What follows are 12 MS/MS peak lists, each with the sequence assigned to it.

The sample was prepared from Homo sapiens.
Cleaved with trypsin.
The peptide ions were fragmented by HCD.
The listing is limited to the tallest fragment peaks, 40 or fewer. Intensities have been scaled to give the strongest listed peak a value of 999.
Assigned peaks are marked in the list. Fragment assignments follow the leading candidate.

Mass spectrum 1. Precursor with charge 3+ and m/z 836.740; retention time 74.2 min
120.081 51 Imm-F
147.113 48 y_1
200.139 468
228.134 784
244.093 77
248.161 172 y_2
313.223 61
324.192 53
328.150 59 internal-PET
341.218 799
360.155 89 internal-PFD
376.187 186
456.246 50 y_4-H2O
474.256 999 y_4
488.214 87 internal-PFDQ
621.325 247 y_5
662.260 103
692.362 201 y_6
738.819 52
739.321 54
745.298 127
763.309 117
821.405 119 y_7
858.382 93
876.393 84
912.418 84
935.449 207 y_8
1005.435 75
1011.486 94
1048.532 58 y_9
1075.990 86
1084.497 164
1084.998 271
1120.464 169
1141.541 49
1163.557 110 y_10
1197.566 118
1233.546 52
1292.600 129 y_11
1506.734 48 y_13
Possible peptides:
1. [Carbamyl]-NLIPFDQMTIEDLNEAFPETK - 0.99
Share of listed intensity explained: 39%
Species: Homo sapiens
Observed mass: 2507.198 Da
Order not fixed by the main ion series: N1-M8, T9-I10, P18-E19

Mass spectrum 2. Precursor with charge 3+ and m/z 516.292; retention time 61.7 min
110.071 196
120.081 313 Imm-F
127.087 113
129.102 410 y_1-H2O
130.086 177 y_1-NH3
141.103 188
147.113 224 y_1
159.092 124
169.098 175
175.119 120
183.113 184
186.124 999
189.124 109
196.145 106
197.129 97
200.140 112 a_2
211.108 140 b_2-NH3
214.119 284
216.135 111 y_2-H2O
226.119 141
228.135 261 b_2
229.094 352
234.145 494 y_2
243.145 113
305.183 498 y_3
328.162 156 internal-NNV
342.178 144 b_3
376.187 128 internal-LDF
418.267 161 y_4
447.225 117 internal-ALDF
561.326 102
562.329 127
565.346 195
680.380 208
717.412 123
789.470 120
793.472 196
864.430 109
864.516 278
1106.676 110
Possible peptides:
1. INNVNKALDFIASK - 0.90
Share of listed intensity explained: 41%
Species: Homo sapiens
Observed mass: 1545.854 Da
Order not fixed by the main ion series: I1-N2, V4-F10

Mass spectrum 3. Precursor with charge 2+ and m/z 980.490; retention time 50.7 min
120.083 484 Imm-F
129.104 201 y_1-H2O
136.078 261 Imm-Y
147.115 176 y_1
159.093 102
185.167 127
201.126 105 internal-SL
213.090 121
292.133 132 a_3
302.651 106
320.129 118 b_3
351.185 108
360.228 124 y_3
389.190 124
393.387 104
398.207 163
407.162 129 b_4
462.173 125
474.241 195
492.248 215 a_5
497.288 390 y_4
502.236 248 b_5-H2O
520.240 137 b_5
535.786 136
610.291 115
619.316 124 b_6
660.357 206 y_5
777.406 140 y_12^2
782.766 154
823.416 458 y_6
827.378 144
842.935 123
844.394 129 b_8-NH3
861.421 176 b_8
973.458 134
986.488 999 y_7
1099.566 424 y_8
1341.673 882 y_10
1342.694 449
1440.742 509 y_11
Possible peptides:
1. N[Deamidated]GFSLVNQIYYYHNVK - 0.99
Share of listed intensity explained: 73%
Species: Homo sapiens
Observed mass: 1958.965 Da
Order not fixed by the main ion series: N1-F3, N7-Q8, N14-V15

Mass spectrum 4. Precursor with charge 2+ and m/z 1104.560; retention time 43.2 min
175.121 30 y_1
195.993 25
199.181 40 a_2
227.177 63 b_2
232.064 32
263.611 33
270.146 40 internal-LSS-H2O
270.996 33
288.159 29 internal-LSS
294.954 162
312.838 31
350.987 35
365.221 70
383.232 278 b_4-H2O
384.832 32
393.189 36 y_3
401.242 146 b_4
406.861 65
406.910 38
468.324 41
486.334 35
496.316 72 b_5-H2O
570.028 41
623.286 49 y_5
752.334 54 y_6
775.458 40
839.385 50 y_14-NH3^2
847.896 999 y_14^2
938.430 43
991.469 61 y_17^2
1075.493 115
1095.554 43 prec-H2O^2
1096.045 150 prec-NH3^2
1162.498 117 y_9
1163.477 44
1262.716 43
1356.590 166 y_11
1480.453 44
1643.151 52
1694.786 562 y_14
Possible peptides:
1. LLSSIPIQGHSHWEETSMR - 0.90
Share of listed intensity explained: 74%
Observed mass: 2207.105 Da
Order not fixed by the main ion series: P6-Q8, G9-H10, S11-W13, E15-T16, S17-M18

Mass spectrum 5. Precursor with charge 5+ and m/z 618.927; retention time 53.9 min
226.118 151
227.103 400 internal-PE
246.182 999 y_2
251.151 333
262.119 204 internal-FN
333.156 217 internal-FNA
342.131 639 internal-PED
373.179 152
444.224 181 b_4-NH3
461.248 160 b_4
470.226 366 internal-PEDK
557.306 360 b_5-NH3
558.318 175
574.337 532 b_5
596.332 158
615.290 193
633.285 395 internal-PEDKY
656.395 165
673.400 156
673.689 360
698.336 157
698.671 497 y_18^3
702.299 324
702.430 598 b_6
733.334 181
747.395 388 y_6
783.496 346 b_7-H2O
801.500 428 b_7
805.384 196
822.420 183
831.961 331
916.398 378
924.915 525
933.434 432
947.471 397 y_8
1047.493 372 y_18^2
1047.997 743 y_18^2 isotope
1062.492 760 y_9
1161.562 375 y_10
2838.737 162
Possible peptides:
1. KFNALKVPVPEDKYTAQVDAEEKEDVK - 0.90
Share of listed intensity explained: 67%
Species: Homo sapiens
Observed mass: 3089.599 Da
Order not fixed by the main ion series: K1-A4, P8-V9, P10-Q17, A20-E21, E22-D25, V26-K27

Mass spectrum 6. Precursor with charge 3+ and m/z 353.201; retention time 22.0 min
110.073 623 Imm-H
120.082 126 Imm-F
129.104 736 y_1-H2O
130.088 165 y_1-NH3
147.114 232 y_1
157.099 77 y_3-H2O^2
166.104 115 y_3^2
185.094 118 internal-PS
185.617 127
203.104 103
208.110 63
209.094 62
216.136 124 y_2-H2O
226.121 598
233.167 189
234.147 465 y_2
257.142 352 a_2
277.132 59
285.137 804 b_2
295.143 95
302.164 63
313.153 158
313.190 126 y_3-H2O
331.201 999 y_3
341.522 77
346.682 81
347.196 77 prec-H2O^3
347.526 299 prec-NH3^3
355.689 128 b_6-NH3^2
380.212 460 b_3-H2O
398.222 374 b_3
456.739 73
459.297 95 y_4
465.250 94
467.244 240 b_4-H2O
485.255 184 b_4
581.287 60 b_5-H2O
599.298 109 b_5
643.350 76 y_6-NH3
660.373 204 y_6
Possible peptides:
1. HFISNKPSK - 0.99
Share of listed intensity explained: 80%
Species: Homo sapiens
Observed mass: 1056.581 Da
Order not fixed by the main ion series: H1-F2

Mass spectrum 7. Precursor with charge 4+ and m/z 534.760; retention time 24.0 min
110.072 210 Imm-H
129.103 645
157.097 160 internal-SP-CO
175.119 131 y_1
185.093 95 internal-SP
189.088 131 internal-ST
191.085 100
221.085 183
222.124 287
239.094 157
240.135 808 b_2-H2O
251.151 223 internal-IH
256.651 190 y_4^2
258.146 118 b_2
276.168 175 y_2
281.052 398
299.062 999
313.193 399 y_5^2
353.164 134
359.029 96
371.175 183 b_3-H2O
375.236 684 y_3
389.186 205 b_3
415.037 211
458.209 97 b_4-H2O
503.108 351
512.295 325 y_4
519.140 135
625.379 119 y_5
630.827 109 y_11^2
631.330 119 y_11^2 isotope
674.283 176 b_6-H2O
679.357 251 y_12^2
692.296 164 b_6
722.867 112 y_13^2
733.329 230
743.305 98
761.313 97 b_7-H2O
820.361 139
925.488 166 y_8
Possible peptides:
1. EKMSTDSPPTHGQDIHVTR - 0.99
Share of listed intensity explained: 57%
Species: Homo sapiens
Observed mass: 2135.011 Da
Order not fixed by the main ion series: E1-K2, S4-D6, P9-H11, G12-D14

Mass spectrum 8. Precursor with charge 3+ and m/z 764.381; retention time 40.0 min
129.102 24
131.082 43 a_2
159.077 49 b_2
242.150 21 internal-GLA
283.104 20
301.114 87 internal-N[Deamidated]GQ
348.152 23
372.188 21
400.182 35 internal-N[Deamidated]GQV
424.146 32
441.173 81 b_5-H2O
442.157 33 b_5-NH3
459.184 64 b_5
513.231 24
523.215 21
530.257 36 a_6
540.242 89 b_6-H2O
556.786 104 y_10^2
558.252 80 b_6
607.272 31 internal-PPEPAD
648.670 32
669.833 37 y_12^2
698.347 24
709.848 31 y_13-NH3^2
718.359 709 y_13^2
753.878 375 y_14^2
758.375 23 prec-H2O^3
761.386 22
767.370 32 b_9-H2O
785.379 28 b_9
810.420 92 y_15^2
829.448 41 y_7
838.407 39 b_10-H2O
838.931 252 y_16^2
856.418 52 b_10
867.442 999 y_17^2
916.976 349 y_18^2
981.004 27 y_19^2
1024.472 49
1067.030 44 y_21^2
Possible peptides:
1. SAN[Deamidated]GQVGGLAPPEPADRPC[Carbamidomethyl]AGLR - 0.98
Share of listed intensity explained: 93%
Species: Homo sapiens
Observed mass: 2290.121 Da
Order not fixed by the main ion series: S1-A2, N3-G4, P12-E13, P14-D16, R17-R23

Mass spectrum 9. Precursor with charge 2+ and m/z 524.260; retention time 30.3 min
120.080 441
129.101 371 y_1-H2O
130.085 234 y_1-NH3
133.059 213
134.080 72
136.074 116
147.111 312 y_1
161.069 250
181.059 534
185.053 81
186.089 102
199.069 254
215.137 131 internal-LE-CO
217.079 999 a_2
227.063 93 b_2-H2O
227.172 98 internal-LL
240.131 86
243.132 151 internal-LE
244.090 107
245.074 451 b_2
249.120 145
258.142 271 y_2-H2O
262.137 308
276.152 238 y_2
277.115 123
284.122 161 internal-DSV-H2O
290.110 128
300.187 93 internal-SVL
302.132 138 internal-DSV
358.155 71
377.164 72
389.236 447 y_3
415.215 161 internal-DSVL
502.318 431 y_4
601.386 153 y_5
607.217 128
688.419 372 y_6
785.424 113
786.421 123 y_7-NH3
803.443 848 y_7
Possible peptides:
1. DQ[Deamidated]DSVLLEK - 0.95
2. DQDSVLLEK picked at isotope +1 - 0.05
Deamidation and a 13C precursor both add about 1 Da.
Share of listed intensity explained: 65%
Species: Homo sapiens
Observed mass: 1046.505 Da
Order not fixed by the main ion series: D1-Q2

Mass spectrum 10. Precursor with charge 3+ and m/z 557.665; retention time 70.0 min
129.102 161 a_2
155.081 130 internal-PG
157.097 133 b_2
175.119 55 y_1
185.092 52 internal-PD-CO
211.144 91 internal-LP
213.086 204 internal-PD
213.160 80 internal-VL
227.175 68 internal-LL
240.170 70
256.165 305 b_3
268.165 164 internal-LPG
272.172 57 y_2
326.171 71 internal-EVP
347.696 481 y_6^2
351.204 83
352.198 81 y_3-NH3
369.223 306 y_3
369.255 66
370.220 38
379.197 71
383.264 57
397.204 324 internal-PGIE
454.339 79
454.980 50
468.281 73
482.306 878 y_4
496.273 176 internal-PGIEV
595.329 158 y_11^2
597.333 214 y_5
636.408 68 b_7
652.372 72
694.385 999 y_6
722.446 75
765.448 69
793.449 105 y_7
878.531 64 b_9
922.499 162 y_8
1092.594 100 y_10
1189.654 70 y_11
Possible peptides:
1. GVVLLPGIEVPDLPPR - 0.99
Share of listed intensity explained: 88%
Species: Homo sapiens
Observed mass: 1669.973 Da
Order not fixed by the main ion series: G1-V2

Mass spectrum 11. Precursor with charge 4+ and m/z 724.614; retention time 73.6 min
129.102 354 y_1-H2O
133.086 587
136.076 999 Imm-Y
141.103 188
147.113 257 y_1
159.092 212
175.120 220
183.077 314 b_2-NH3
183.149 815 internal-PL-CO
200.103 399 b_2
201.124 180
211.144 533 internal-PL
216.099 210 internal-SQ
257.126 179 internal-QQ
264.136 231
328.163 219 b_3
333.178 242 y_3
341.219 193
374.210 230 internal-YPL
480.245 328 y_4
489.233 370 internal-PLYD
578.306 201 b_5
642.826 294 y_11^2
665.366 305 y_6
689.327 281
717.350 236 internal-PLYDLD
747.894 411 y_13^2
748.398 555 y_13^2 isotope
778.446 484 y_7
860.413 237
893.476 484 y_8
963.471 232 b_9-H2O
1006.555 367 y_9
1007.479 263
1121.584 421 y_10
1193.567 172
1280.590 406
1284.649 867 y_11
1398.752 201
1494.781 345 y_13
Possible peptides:
1. AQQIHSQTSQQYPLYDLDLGKFGEK picked at isotope +1 - 0.90
Share of listed intensity explained: 76%
Species: Homo sapiens
Observed mass: 2894.427 Da (M+1 peak)
Order not fixed by the main ion series: A1-Q2, I4-H5, S6-Y12, P13-L14, G20-K21, G23-E24

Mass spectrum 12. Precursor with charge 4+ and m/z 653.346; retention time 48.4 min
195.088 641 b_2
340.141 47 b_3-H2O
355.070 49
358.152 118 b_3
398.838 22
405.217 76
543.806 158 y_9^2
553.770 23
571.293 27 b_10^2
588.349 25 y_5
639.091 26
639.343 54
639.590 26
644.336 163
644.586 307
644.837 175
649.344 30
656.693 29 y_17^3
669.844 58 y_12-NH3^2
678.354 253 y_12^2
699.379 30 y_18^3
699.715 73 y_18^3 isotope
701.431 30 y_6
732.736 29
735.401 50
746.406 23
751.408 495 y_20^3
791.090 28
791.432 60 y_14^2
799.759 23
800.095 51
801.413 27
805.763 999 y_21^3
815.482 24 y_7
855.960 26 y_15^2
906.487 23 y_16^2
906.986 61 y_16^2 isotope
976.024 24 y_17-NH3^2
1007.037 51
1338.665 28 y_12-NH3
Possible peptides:
1. GHYGVQRTELLPGDRDNLAIQTR picked at isotope +1 - 0.90
Share of listed intensity explained: 72%
Species: Homo sapiens
Observed mass: 2609.355 Da (M+1 peak)
Order not fixed by the main ion series: G1-H2, G4-V5, P12-D14, R15-D16, A19-R23